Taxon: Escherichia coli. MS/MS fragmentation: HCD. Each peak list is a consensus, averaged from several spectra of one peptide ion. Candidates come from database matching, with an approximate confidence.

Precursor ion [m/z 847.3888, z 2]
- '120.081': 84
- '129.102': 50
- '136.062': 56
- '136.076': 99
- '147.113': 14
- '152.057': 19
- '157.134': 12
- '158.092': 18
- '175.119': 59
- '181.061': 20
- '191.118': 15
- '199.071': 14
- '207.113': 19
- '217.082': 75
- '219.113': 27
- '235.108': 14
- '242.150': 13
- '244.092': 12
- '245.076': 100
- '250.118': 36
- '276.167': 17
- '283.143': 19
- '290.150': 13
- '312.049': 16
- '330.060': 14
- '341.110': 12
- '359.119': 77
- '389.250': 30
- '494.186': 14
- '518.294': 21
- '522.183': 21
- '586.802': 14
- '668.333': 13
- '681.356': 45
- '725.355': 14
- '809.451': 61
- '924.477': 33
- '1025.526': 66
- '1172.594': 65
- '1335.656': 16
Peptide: DENYFTDKYELTR
Est. probability: 0.99
Mods: none
Calculated monoisotopic mass: 1692.7631 Da
From protein: Tellurite methyltransferase (tehB, P25397)
Protein's organism: Escherichia coli
Ion assignments:
175.119 y1
276.167 y2
389.250 y3
518.294 y4
681.356 y5
809.451 y6
924.477 y7
1025.526 y8
1172.594 y9
586.802 y9++
1335.656 y10
668.333 y10++
725.355 y11++
245.076 b2
359.119 b3
522.183 b4
158.092 y1-NH3
341.110 b3-H2O
217.082 a2
494.186 a4
244.092 internal EN
120.081 immonium F
136.076 immonium Y